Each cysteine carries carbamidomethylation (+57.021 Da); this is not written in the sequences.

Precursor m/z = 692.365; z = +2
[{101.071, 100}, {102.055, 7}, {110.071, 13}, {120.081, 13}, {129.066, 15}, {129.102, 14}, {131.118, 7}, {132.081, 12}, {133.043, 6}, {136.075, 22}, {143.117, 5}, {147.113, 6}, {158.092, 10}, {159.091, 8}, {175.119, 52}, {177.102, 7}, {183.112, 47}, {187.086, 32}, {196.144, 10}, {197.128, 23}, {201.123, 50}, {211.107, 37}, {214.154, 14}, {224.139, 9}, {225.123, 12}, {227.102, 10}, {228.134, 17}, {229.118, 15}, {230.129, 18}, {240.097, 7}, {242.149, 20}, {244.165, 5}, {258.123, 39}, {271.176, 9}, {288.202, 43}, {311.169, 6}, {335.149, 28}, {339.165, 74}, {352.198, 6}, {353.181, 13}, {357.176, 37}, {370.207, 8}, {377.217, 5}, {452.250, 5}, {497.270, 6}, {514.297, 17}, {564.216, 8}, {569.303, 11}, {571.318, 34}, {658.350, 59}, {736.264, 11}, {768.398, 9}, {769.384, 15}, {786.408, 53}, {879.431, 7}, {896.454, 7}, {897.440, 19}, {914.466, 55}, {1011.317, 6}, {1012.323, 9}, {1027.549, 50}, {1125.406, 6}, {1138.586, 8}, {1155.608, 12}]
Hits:
* EVQLQQSGPELR [almost certain]
PTMs: none; Theoretical neutral mass: 1382.7154 Da; Matched intensity: 67%; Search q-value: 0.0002; Precursor neutral mass: 1382.715 Da; Order not fixed by the main ion series: E1-V2, P9-E10
Fragment matches: imm Q 101.071, b3-H2O 339.165, y6 658.350, y8 914.466, y7 786.408, y1 175.119, a2 201.123, y9 1027.549, y2 288.202, b2-H2O 211.107, b3 357.176, y5 571.318, int. QL 242.149, y8-NH3 897.440, y4 514.297, int. VQ 228.134, y7-NH3 769.384, b2 229.118, int. QL-CO 214.154, y10 1155.608, y10-H2O^2 569.303, int. PE 227.102, y1-NH3 158.092, y7-H2O 768.398, y2-NH3 271.176, int. QLQ 370.207, y10-NH3 1138.586, a1 102.055, y8-H2O 896.454, y4-NH3 497.270, b4-H2O 452.250

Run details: Source organism: Rattus norvegicus. Protease for the digest: trypsin.